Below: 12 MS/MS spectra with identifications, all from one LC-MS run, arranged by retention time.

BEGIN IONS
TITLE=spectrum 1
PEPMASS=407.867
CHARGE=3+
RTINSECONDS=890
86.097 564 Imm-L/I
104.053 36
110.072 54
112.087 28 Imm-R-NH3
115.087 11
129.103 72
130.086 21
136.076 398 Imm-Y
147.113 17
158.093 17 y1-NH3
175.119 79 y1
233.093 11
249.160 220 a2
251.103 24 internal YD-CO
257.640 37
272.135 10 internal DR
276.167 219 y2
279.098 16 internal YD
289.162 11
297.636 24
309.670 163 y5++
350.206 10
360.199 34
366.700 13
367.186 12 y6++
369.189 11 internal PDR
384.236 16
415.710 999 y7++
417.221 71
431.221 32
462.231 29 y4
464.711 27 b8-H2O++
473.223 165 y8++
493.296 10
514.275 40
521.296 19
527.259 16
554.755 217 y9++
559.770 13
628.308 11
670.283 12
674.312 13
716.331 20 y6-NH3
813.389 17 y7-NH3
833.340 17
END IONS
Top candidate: LYDPDRGETR
Probability: 0.99
Other possibilities: -
Modifications: none
Order taken from the database: G7-E8

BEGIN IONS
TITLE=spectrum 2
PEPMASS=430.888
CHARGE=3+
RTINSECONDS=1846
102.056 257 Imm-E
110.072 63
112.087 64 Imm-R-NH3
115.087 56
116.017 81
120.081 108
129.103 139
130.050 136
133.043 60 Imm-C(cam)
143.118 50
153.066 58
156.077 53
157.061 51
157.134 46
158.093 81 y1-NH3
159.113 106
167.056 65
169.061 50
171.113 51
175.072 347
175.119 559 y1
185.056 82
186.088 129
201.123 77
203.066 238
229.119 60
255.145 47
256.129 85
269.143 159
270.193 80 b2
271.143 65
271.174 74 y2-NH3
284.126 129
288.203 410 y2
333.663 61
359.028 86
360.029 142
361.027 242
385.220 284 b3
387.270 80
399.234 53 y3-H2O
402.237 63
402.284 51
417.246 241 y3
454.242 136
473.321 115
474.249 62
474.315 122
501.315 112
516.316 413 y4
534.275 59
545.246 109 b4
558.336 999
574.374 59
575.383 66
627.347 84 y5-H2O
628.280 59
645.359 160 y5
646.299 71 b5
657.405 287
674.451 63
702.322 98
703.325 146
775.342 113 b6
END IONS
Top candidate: RLDC(+57.02)TEVEIR
Probability: 0.99
Other possibilities: -
Modifications: carbamidomethylation on C4
Order taken from the database: R1-L2

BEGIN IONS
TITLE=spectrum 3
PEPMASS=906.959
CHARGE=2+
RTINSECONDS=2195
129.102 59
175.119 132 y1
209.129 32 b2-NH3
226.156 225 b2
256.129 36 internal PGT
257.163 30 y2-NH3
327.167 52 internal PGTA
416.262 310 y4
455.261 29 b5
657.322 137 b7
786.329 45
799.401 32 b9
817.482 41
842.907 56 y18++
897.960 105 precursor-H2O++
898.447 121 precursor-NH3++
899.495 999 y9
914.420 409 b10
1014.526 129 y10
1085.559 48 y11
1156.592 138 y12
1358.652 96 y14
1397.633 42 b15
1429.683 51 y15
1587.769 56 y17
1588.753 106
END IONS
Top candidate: KPGTASDAADPSAIDAAVR
Probability: 0.99
Other possibilities: -
Modifications: none
Order taken from the database: G3-T4, S6-D7, P11-D15, A16-V18

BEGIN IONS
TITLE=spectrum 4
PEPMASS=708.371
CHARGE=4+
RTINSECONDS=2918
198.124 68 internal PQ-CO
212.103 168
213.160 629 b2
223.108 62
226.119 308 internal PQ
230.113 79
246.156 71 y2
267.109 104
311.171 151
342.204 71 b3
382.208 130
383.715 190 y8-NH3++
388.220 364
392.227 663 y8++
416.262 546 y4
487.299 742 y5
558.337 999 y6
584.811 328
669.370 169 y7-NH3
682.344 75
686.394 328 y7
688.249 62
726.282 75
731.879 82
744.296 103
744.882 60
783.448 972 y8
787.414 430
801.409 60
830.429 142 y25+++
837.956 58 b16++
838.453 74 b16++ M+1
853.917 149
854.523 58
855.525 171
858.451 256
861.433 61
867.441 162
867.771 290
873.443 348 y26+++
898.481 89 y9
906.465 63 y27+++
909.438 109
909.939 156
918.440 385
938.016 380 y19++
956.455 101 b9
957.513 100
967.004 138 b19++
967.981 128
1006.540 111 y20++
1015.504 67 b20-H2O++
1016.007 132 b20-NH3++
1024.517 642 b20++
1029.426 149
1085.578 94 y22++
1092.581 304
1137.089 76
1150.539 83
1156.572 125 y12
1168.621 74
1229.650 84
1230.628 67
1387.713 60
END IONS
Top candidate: LVESMTGTHPARPVVVGSNDPQAAGLAR
Probability: 0.99
Other possibilities: -
Modifications: none
Order taken from the database: S4-T6, G7-T8, P10-V16, G17-N19, G25-L26, A27-R28

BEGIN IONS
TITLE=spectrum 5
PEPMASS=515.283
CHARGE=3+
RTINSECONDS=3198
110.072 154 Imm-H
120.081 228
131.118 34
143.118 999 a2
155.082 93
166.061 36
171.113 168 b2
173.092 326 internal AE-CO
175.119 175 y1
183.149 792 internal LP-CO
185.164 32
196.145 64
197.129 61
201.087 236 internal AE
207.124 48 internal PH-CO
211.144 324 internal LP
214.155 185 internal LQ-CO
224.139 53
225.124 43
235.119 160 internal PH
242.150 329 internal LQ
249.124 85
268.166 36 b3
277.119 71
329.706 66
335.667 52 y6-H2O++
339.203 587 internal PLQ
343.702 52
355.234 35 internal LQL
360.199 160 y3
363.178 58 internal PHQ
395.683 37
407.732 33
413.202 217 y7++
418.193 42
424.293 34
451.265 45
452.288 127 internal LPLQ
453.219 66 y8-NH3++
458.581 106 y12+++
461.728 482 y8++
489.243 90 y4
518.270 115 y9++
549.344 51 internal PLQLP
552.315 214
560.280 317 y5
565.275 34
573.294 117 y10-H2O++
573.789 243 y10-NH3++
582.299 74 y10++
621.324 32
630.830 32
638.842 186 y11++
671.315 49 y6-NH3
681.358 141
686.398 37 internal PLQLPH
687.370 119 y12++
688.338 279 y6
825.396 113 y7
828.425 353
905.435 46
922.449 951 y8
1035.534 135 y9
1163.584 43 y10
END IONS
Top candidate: GLPLQLPHQAEGQR
Probability: 0.99
Other possibilities: -
Modifications: none
Order taken from the database: G1-L2, G12-Q13

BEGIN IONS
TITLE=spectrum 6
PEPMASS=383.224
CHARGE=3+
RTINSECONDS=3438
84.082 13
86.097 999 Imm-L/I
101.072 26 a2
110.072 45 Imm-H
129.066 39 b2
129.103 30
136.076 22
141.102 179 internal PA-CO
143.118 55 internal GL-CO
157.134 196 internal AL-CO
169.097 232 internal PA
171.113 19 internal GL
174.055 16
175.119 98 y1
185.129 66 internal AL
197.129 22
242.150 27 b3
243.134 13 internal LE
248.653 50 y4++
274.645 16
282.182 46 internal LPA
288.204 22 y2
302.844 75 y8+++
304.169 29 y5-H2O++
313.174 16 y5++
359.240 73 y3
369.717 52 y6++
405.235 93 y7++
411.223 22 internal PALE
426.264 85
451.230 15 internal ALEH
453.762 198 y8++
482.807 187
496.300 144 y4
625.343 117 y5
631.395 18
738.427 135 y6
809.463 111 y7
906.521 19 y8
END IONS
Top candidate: AGLPALEHALR
Probability: 0.99
Other possibilities: -
Modifications: none
Order taken from the database: A1-G2

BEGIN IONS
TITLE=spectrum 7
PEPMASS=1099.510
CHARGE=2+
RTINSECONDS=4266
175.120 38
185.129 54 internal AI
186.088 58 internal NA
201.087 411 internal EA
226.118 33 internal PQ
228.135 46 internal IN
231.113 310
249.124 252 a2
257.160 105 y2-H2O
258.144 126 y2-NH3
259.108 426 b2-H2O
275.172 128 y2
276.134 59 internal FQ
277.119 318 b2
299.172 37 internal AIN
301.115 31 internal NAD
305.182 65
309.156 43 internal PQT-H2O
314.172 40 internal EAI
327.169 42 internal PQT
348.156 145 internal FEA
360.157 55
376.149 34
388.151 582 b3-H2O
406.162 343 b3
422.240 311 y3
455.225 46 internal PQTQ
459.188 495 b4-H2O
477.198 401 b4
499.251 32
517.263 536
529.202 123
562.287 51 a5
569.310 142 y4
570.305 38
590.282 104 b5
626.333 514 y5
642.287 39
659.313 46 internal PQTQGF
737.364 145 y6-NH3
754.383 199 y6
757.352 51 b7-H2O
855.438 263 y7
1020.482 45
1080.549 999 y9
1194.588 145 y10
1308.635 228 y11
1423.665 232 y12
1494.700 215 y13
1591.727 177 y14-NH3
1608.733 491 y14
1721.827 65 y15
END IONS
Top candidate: EFEAINADNNPQTQGFFQK
Probability: 0.99
Other possibilities: -
Modifications: none
Order taken from the database: E1-F2, P11-Q12, Q18-K19

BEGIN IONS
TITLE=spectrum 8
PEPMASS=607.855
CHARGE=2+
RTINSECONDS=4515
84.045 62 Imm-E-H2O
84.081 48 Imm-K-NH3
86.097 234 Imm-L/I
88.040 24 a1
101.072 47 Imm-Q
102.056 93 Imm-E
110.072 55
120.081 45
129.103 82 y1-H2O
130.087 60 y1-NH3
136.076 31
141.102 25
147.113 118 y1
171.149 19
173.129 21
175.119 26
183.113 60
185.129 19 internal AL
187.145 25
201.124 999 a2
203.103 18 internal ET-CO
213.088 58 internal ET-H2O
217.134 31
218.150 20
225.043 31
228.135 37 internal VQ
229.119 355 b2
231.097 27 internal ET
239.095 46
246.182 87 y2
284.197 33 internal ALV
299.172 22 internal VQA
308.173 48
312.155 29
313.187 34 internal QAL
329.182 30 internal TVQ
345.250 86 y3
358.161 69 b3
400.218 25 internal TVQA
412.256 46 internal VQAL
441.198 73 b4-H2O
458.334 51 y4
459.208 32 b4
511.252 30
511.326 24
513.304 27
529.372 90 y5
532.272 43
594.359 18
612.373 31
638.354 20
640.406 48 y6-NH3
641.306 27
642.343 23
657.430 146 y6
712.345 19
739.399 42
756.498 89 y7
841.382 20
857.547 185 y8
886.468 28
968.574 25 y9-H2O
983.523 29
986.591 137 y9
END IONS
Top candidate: DLETVQALVVK
Probability: 0.99
Other possibilities: -
Modifications: none
Order taken from the database: D1-L2
Probably co-isolated: AVHFNAAEPFTYASGLK [z=3] - b3 = 308.17, y6 = 638.35, y7 = 739.40, y8 = 886.47, y9 = 983.52

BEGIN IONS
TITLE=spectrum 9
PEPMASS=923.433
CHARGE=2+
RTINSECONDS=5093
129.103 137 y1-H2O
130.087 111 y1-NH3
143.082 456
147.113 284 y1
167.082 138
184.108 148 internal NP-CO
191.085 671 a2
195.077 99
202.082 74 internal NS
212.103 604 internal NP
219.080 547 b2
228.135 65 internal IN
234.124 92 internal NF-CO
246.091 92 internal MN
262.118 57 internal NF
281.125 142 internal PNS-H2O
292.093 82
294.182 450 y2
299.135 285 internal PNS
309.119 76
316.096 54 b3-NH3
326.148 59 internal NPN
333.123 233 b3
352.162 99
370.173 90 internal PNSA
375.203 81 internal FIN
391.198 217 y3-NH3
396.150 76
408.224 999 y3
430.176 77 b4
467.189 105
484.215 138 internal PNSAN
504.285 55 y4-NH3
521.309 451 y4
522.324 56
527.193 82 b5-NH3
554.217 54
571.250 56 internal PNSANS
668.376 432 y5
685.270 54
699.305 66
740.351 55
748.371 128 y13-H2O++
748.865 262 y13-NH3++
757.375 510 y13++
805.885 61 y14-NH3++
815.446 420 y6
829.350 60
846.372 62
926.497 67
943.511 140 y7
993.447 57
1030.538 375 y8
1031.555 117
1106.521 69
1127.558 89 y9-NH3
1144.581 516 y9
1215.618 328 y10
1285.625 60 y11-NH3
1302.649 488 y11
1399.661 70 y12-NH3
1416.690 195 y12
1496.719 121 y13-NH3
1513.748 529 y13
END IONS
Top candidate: SMNPNSANSQFFINFK
Probability: 0.99
Other possibilities: -
Modifications: none
Order taken from the database: S1-M2

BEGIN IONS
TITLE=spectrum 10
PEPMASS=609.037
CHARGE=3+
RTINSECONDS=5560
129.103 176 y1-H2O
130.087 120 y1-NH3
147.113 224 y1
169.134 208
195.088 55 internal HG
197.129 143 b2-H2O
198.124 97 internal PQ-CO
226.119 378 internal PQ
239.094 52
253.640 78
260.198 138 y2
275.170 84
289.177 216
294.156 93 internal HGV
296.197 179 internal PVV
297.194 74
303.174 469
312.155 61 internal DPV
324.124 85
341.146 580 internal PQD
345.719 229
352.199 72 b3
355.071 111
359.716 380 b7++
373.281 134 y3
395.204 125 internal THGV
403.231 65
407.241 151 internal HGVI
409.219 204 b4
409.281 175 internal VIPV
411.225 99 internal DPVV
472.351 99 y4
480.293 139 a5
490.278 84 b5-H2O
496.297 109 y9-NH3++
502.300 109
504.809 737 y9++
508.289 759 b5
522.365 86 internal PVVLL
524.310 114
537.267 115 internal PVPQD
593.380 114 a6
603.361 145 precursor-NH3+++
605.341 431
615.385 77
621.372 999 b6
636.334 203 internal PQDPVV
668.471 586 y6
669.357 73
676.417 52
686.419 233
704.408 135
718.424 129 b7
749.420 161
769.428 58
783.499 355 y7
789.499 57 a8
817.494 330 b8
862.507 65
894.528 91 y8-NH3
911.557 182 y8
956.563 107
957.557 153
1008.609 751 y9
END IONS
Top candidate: ITHGVIPVPQDPVVLLK
Probability: 0.99
Other possibilities: -
Modifications: none
Order taken from the database: I1-H3, P12-V13

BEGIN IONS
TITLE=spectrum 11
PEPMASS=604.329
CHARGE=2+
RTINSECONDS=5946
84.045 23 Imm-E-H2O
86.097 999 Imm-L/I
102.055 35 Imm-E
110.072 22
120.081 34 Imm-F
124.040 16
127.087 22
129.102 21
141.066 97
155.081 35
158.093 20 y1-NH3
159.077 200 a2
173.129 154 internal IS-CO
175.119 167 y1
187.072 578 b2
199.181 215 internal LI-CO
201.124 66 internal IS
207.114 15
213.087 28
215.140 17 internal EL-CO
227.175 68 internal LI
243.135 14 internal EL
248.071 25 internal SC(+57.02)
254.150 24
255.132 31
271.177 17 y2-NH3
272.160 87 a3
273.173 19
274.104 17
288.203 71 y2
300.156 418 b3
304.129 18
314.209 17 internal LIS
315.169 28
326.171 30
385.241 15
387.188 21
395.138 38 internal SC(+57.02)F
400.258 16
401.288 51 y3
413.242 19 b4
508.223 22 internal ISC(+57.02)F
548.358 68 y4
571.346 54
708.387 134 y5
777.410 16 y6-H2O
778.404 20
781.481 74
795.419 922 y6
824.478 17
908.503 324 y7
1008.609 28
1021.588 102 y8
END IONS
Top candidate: GELISC(+57.02)FLLR
Probability: 0.99
Other possibilities: -
Modifications: carbamidomethylation on C6
Order taken from the database: G1-E2

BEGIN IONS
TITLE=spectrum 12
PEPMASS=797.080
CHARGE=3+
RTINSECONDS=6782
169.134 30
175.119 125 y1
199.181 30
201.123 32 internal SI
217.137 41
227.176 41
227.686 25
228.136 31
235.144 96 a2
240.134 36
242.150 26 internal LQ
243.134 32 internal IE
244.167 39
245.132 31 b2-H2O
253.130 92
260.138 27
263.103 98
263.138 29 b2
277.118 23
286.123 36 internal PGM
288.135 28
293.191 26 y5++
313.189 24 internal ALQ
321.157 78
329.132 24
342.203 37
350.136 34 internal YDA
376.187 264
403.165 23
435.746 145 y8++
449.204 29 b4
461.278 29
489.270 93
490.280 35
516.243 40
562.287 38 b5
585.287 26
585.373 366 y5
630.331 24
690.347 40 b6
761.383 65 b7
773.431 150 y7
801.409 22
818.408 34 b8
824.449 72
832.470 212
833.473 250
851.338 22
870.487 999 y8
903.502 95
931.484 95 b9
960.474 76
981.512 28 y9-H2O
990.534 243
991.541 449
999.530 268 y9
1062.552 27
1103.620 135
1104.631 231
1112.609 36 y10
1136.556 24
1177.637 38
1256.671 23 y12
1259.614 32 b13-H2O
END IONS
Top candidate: VYDALQAGLMAGSIEPGMPLTVR
Probability: 0.99
Other possibilities: -
Modifications: none
Order taken from the database: V1-Y2, D3-A4, M10-A11, G12-S13, G17-M18, P19-V22
Probably co-isolated: FDLLISAPSQVFVR [z=2] - b2 = 263.10, b3 = 376.19, b4 = 489.27, y7 = 832.47, y8 = 903.50, y9 = 990.53, y10 = 1103.62

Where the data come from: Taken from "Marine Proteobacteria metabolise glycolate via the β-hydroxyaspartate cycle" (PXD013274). This sample is of Paracoccus denitrificans PD1222 origin. Sample conditions: strain: PD1222; material: cells; time: mid-exponential phase; extract: SDS lysate, tryptic peptides (SP3). Digestion of the proteins employed trypsin. The mass spectrometer was Q Exactive.